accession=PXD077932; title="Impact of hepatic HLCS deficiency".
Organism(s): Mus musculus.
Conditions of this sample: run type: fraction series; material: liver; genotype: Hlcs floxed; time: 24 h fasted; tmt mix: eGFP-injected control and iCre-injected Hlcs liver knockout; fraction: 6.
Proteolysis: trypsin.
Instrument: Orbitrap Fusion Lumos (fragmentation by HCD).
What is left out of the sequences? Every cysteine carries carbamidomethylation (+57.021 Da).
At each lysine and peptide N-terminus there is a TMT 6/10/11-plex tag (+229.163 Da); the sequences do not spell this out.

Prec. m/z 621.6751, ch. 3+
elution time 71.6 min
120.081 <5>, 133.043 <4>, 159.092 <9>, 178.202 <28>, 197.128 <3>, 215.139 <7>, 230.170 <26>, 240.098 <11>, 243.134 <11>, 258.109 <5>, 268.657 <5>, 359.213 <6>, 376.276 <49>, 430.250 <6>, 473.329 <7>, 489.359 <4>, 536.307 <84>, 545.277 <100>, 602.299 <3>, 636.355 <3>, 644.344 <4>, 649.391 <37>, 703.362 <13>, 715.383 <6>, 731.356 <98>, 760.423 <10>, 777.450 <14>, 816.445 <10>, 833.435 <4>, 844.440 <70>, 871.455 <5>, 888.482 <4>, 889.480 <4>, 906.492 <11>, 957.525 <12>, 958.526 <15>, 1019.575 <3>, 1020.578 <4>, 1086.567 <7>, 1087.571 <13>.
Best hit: EADWILEQLCK
How sure: 0.99
Formula: C78[13C]8H137N17[15N]2O24S; Precursor mass error: +1.1 ppm
Peak assignments:
133.04 → immonium C(cam)
159.09 → immonium W
215.14 → int LE-28
230.17 → tag ion
240.10 → int EQ-18
243.13 → int LE
258.11 → int EQ
268.66 → y(2)^2
359.21 → b(1)
376.28 → y(1)
430.25 → b(2)
536.31 → y(2)
545.28 → b(3)
649.39 → y(3)
703.36 → a(4)
731.36 → b(4)
760.42 → y(4)-17
777.45 → y(4)
816.45 → a(5)
844.44 → b(5)
888.48 → y(5)-18
906.49 → y(5)
957.53 → b(6)
958.53 → b(6) isotope
1019.58 → y(6)
1020.58 → y(6) isotope
1086.57 → b(7)